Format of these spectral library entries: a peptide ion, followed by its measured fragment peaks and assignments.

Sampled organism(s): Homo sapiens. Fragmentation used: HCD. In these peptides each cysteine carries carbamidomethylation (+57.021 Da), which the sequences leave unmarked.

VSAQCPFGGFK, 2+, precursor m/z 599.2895
84.04 12 imm. Q-NH3
84.08 8 imm. K-NH3
86.10 23
89.07 9
101.07 24 imm. Q
110.07 7
120.08 9 imm. F
129.07 3
129.10 9 y1-H2O
130.09 3 y1-NH3
131.08 13 int(SA-CO)
133.04 3 imm. C(cam)
136.08 13
136.11 2
141.10 3
147.11 9 y1
159.08 13 int(SA)
159.11 34 a2
169.10 28 b2-H2O
183.08 10
187.11 26 b2
195.11 3
200.10 28 int(AQ)
203.10 16
217.13 4 int(PF-CO)
225.46 2
227.17 3
231.10 16
240.13 22 b3-H2O
244.07 2
245.13 2 int(PF)
272.07 4
275.17 12
287.13 11 int(SAQ)
289.10 3 int(QC)
294.18 3 y2
309.19 3
326.67 4 y6++
351.20 7 y3
360.13 3 int(AQC)
386.20 7 b4
406.69 4 y7++
408.22 26 y4
461.72 18
470.72 3 y8++
488.72 3
506.24 8 y9++
546.24 4 b5
555.29 10 y5
634.33 4
652.24 3
652.34 100 y6
733.54 3
794.36 4
795.34 7 y7-NH3
812.37 71 y7
868.42 3
922.41 3
923.41 29 y8-NH3
924.40 4
940.44 16 y8
967.50 6
1011.47 32 y9
1098.50 31 y10
ID confidence: 0.99

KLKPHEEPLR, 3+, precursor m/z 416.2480
110.07 10 imm. H
129.09 2
129.10 64
129.11 3 imm. R
136.08 2
147.11 3
158.09 2 y1-NH3
166.06 4
173.09 2
175.12 20 y1
197.17 10
199.06 24
207.12 4 int(PH-CO)
213.99 2
225.16 5 b2-NH3
226.16 3 int(KP)
228.17 2
235.12 27 int(PH)
239.09 2
239.16 15
241.08 2 int(EE-H2O)
242.19 8 b2
246.18 2
259.09 2 int(EE)
268.17 2
280.19 8
283.02 3
288.20 3 y2
294.19 12 b5-NH3++
301.14 3
310.97 2
328.93 2
358.71 4 b6-NH3++
363.22 7 int(KPH)
364.16 4 int(PHE)
368.23 4 y3-NH3
382.20 3
385.26 50 y3
390.70 40 y6++
395.70 8
404.90 9
410.24 2
410.57 92 parent-NH3+++
423.23 4 b7-NH3++
423.73 4 b7-NH3++ isotope
430.23 8 y7-H2O++
439.23 100 y7++
440.74 3
476.30 10 int(LKPH)
493.21 3 int(PHEE)
494.27 4 y8-H2O++
495.27 2
496.29 2 y4-H2O
503.28 23 y8++
503.35 3
514.30 28 y4
524.28 3
559.82 28 y9++
564.81 4
625.33 3 y5-H2O
643.34 56 y5
780.41 19 y6
877.46 47 y7
1182.42 3
ID confidence: 0.99

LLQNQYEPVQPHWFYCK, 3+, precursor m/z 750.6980
169.13 9 int(PV-CO)
197.13 19 int(PV)
199.18 55 a2
201.12 7
226.08 22
227.17 29 b2
228.13 7 int(VQ)
234.15 8
235.12 7 int(PH)
242.15 18 int(LQ)
243.11 42 int(QN)
247.11 5
265.12 6 int(YE-CO)
293.11 9 int(YE)
307.14 19 y2
324.15 6
325.19 40 int(PVQ)
342.17 24
347.23 7
354.14 29
355.23 7 b3
360.18 24
406.17 7 int(NQY)
413.20 45
431.21 34
455.15 7
469.28 6 b4
470.21 9 y3
472.18 6
484.24 40
500.18 6
502.25 20
519.24 18 y7++
535.22 6 int(NQYE)
557.36 29
574.26 7
574.75 15 y8-NH3++
601.33 6
617.28 22 y4
669.30 8
681.32 98 y10++
681.44 5
732.40 8
733.49 9
736.84 32 y11-H2O++
745.36 6
756.45 7
803.36 24 y5
813.48 30
827.37 9 y12++
882.40 6 y13-H2O++
882.90 6 y13-NH3++
900.51 57
940.41 17 y6
946.46 5
999.58 16
1003.95 7 y15-NH3++
1037.46 100 y7
1070.62 21
1141.65 8
1148.50 10 y8-NH3
1361.64 76 y10
1490.66 7 y11
1653.72 6 y12
ID confidence: 0.99

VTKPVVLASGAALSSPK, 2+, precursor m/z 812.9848
129.10 89 y1-H2O
159.09 3
169.13 6 int(PV-CO)
173.13 4 a2
183.15 2
197.13 7 int(PV)
201.12 5 b2
212.14 3 int(TK-H2O)
226.15 3 y2-H2O
230.15 23 int(TK)
244.17 13 y2
248.11 4
249.10 6
266.12 4
296.20 10 int(PVV)
311.21 5 b3-H2O
313.19 2 y3-H2O
325.22 4 int(KPV)
329.22 7 b3
331.20 6 y3
376.17 7
377.16 8
394.18 3
402.23 3
405.15 9
409.28 5 int(PVVL)
418.23 4 y4
424.29 5 int(KPVV)
480.32 4 int(PVVLA)
499.29 19
525.34 4 b5
531.31 3 y5
537.38 3
602.35 4 y6
613.33 6
624.41 6 b6
634.82 3
635.32 4
648.88 9 y14++
695.42 2
703.92 3 y15-H2O++
704.42 4 y15-NH3++
712.93 25 y15++
730.41 10 y8
737.49 5 b7
742.37 4
755.36 3
766.44 3
773.36 2
780.32 2
781.30 6
803.98 3 parent-H2O++
808.53 4 b8
817.44 19 y9
879.53 2
888.48 33 y10
897.48 3
928.45 8
1001.56 31 y11
1100.63 20 y12
1199.70 8 y13
1268.63 5
1278.75 2 y14-H2O
1296.75 100 y14
ID confidence: 0.99

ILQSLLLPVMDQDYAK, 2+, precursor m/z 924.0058
129.07 2
129.10 5 y1-H2O
130.09 2 y1-NH3
136.08 8 imm. Y
147.11 3 y1
159.09 6
169.13 2 int(PV-CO)
183.15 13 int(LP-CO)
191.12 14
197.13 3 int(PV)
198.09 6 int(QS-H2O)
199.18 12 a2
201.12 6 y2-NH3
211.14 3 int(LP)
215.14 2
216.10 8 int(QS)
219.11 16
227.17 15 b2
242.15 10 int(LQ)
244.09 2 int(DQ)
294.18 3
296.20 11 int(SLL-H2O)
311.17 10 int(LQS-H2O)
314.21 14 int(SLL)
329.18 12 int(LQS)
340.26 5 int(LLL)
355.23 8 b3
397.24 2
409.28 15
424.25 13 b4-H2O
425.24 6 b4-NH3
427.29 12 int(SLLL)
442.26 14 b4
443.19 6 int(PVMD)
496.24 2 y4
510.33 3
522.36 7
527.36 3 a5
537.34 10 b5-H2O
538.32 7 b5-NH3
540.37 5
555.35 11 b5
577.31 3
623.41 3
624.30 10 y5
640.43 3 a6
650.42 6 b6-H2O
668.43 9 b6
686.28 14 int(PVMDQD)
739.32 8 y6
799.36 3
849.35 3
861.95 2
870.36 8 y7
920.38 5
1048.50 3
1066.49 100 y9
1077.52 9
1078.52 12
1179.56 35 y10
1230.58 2
1292.65 32 y11
1405.74 3 y12
1492.77 12 y13
ID confidence: 0.99